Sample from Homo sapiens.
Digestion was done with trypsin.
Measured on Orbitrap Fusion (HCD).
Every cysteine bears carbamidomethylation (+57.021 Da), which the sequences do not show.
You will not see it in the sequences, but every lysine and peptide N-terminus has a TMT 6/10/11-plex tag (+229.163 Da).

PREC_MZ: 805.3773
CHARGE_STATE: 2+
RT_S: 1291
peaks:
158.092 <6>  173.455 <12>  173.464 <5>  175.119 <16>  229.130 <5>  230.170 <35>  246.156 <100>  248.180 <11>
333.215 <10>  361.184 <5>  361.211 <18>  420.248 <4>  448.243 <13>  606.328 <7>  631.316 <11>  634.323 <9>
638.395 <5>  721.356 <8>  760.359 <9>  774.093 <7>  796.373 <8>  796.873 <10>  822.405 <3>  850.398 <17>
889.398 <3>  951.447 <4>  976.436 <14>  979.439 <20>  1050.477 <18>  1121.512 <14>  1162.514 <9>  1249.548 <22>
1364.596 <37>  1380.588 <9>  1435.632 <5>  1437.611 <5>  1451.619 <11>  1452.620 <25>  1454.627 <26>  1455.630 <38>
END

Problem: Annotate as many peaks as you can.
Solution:
* 175.119 = y1 +R
* 246.156 = y2 +A
* 361.184 = y3 +N[+0.9840]
* 631.316 = y6 +AAQ
* 760.359 = y7 +E
* 889.398 = y8 +E
* 976.436 = y9 +S
* 1162.514 = y10 +W
* 361.211 = b1 +M
* 448.243 = b2 +S
* 634.323 = b3 +W
* 721.356 = b4 +S
* 850.398 = b5 +E
* 979.439 = b6 +E
* 1050.477 = b7 +A
* 1121.512 = b8 +A
* 1364.596 = b10 +QN[+0.9840]
* 1435.632 = b11 +A
* 158.092 = y1-17
* 229.130 = y2-17
* 333.215 = a1
* 420.248 = a2
* 606.328 = a3
* 822.405 = a5
* 951.447 = a6
* 796.373 = p-18^2
* 230.170 = cleaved tag
* 796.873 = p-18^2 iso1

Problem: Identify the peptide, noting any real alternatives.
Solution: MSWSEEAAQN[+0.9840]AR, confident, 99%

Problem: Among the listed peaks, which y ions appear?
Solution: y1, y2, y3, y6, y7, y8, y9 and y10.

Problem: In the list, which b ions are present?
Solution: b1, b2, b3, b4, b5, b6, b7, b8, b10 and b11.